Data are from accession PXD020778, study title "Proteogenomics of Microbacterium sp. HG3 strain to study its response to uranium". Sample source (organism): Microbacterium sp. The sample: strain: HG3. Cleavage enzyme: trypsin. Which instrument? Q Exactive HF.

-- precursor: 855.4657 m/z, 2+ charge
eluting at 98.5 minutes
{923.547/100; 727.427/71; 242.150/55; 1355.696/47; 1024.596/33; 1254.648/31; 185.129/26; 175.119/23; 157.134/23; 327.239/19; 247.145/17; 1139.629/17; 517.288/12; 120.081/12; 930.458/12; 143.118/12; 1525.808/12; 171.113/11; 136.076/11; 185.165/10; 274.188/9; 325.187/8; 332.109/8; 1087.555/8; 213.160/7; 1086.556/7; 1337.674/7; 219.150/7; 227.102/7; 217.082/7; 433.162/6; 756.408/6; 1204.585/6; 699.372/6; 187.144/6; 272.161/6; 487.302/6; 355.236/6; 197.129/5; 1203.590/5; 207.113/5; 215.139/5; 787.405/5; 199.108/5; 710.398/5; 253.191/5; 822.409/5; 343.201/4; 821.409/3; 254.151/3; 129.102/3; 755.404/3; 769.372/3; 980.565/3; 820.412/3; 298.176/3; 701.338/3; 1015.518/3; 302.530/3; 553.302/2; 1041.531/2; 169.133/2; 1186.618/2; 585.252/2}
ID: ALGLTDDTPVPLGWVR [confident]
Error: +1.2 ppm
Share of listed intensity explained: 74%
Bonds covered: 11 of 15
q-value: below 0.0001
Neutral mass: 1708.917 Da
Order not shown by the fragments: A1-L2, P9-V10, P11-L12, G13-W14
Fragment matches: 175.119 = y1, 274.188 = y2, 517.288 = y4, 727.427 = y6, 923.547 = y8, 1024.596 = y9, 1139.629 = y10, 1254.648 = y11, 1355.696 = y12, 1525.808 = y14, 185.129 = b2, 242.150 = b3, 355.236 = b4, 710.398 = y6-17, 553.302 = b6-18, 769.372 = b8-18, 157.134 = a2, 327.239 = a4, 143.118 = int. LG-28, 169.133 = int. PV-28, 171.113 = int. LG, 187.144 = int. LT-28, 197.129 = int. PV, 199.108 = int. TP, 215.139 = int. LT, 217.082 = int. TD, 254.151 = int. GLT-18, 272.161 = int. GLT, 298.176 = int. TPV, 332.109 = int. TDD